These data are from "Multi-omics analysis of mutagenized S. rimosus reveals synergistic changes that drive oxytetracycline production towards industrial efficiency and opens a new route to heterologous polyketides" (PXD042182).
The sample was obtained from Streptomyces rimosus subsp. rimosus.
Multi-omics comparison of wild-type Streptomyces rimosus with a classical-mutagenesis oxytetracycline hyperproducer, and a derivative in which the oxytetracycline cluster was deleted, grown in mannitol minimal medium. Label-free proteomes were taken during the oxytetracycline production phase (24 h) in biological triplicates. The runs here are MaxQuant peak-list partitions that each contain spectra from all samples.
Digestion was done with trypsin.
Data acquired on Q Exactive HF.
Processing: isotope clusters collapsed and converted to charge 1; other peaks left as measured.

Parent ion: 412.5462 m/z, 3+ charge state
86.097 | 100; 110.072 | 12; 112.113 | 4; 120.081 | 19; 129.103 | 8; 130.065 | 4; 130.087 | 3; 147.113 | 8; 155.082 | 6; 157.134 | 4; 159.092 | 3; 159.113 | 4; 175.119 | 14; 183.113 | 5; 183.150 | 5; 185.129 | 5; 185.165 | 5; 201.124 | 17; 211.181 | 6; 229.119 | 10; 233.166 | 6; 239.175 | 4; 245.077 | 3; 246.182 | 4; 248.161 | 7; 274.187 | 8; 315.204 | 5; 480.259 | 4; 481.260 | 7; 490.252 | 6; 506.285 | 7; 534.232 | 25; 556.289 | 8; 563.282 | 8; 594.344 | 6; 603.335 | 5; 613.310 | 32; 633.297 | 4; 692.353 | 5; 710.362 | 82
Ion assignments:
y1 +K: 147.113
y2 +V: 246.182
y4 +DE: 490.252
y5 +L: 603.335
b4: 534.232
b5 +V: 633.297
y1-H2O: 129.103
y1-NH3: 130.087
imm(L/I): 86.097
imm(F): 120.081
First choice: RFDDVLDEVK
Confidence: secure
Other possibilities: none
Calculated mass: 1234.6194 Da
Backbone bonds with an ion: 5 of 9
Protein's organism: Streptomyces rimosus
Measured neutral mass: 1234.617 Da
Order not fixed by the main ion series: R1-D4, D7-E8